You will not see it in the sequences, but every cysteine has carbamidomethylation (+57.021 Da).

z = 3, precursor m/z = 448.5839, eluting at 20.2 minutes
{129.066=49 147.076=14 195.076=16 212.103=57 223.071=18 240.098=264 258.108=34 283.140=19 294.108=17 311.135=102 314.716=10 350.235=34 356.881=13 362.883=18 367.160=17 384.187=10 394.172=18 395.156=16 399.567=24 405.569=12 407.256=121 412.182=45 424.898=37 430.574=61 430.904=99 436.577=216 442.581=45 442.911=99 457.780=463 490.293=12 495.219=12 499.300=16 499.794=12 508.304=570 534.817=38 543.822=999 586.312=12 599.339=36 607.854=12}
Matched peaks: 314.716 y5++, 350.235 y6++, 407.256 y7++, 457.780 y8++, 508.304 y9++, 543.822 y10++, 362.883 y10+++, 607.854 y11++, 405.569 y11+++, 258.108 b2, 499.300 y9-H2O++, 499.794 y9-NH3++, 534.817 y10-H2O++, 599.339 y11-NH3++, 240.098 b2-H2O, 311.135 b3-H2O, 412.182 b4-H2O, 442.581 precursor-H2O+++, 442.911 precursor-NH3+++
Candidate peptides:
- EQATTNARILAR, 0.99
Modifications: none
Calculated mass: 1342.7317 Da
Bond coverage: 7 of 11
Neutral mass: 1342.730 Da
Order not fixed by the main ion series: R8-R12

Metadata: The sample: run type: standard. Precursor fragmentation: HCD. Origin: chemical peptide synthesis.